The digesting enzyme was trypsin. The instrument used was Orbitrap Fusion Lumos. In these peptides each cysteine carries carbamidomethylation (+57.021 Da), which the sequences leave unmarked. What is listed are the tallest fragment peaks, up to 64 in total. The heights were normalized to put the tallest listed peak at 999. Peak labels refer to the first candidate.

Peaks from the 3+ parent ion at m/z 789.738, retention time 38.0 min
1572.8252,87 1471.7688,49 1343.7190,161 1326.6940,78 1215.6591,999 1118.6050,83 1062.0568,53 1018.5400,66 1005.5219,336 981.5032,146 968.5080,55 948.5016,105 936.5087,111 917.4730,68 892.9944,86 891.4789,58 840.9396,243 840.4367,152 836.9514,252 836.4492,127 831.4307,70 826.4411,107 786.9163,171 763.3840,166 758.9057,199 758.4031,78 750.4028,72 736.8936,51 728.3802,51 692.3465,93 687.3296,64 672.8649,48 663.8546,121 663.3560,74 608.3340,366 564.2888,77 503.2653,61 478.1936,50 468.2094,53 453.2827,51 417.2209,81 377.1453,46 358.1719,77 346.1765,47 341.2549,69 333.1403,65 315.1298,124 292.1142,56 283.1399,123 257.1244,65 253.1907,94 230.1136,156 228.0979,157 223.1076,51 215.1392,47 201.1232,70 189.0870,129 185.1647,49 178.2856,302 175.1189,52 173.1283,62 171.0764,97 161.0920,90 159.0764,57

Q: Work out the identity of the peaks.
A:
- 159.0764: internal TG
- 161.0920: a2
- 171.0764: b2-H2O
- 173.1283: internal SL-CO
- 175.1189: y1
- 189.0870: b2
- 201.1232: internal SL
- 228.0979: b3-H2O
- 230.1136: internal TQ
- 257.1244: internal QQ
- 315.1298: b4-H2O
- 333.1403: b4
- 358.1719: internal TQQ
- 417.2209: y4
- 453.2827: internal PLGGK
- 478.1936: b5-H2O
- 503.2653: y10 2+
- 564.2888: y5
- 608.3340: y12 2+
- 663.8546: y13-NH3 2+
- 692.3465: y6
- 763.3840: y7
- 786.9163: y15 2+
- 836.4492: y16 2+
- 836.9514: y16 2+ iso1
- 891.4789: y8
- 892.9944: y17 2+
- 936.5087: y18 2+
- 948.5016: y9
- 1005.5219: y10
- 1118.6050: y11
- 1215.6591: y12
- 1326.6940: y13-NH3
- 1343.7190: y13
- 1471.7688: y14
- 1572.8252: y15

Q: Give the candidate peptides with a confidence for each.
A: STGSYSLVTQQPLGGKAQFGGQR (99%)

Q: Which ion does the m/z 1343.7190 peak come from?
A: The ion y13 accounts for m/z 1343.7190: the last 13 residues (QPLGGKAQFGGQR), charge 1+.

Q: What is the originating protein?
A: DNA-directed RNA polymerase subunit beta (rpoB, P0A8V4), residues 1247 to 1269.

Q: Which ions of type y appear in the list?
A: y1, y4, y5, y6, y7, y8, y9, y10, y11, y12, y13, y14, y15, y16, y17 and y18.

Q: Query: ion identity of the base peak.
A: What appears at m/z 1215.6591 is y12, namely the last 12 residues (PLGGKAQFGGQR), charge 1+.